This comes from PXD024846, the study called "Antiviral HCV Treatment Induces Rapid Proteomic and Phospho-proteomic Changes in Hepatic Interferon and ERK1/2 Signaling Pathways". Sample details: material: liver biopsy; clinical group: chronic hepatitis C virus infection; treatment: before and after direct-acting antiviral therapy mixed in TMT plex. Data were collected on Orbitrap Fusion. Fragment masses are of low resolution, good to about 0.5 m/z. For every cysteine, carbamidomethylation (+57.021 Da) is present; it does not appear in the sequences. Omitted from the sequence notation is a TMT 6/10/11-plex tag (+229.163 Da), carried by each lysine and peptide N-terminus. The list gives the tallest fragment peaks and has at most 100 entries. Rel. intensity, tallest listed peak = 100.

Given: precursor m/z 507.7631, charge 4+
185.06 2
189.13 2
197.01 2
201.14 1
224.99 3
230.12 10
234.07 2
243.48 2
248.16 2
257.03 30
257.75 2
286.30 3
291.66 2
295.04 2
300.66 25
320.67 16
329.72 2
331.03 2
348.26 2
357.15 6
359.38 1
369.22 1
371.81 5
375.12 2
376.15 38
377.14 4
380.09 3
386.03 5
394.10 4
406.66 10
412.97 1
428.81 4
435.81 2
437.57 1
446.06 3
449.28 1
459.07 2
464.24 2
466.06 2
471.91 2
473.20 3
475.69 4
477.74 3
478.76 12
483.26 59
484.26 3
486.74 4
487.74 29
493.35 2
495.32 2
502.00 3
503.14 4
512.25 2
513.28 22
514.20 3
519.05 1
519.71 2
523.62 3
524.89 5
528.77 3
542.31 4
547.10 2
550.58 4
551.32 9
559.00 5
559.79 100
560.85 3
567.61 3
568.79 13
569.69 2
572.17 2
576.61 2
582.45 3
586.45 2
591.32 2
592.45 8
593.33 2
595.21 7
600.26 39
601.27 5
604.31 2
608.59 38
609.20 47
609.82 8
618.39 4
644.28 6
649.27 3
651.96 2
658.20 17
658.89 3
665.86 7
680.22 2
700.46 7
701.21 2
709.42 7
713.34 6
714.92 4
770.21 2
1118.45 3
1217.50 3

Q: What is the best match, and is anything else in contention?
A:
#1 RQGS[+79.9663]FSEDVISHK [good, 95%]

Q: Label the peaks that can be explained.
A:
376.15  y1
513.28  y2
257.03  y2²⁺
600.26  y3
300.66  y3²⁺
713.34  y4
406.66  y5²⁺
464.24  y6²⁺
528.77  y7²⁺
551.32  b7²⁺
608.59  b8²⁺
658.20  b9²⁺
714.92  b10²⁺
320.67  b4-H3PO4²⁺
1118.45  b8-H3PO4
559.79  b8-H3PO4²⁺
1217.50  b9-H3PO4
665.86  b10-H3PO4²⁺
483.26  parent-H3PO4⁴⁺
377.14  y1 M+1
601.27  y3 M+1

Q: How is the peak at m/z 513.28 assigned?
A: What appears at m/z 513.28 is y2, namely the last 2 residues (HK), charge 1+.

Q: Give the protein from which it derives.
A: Microtubule-actin cross-linking factor 1, isoforms 1/2/3/4/5 (MACF1, Q9UPN3), residues 3924 to 3936.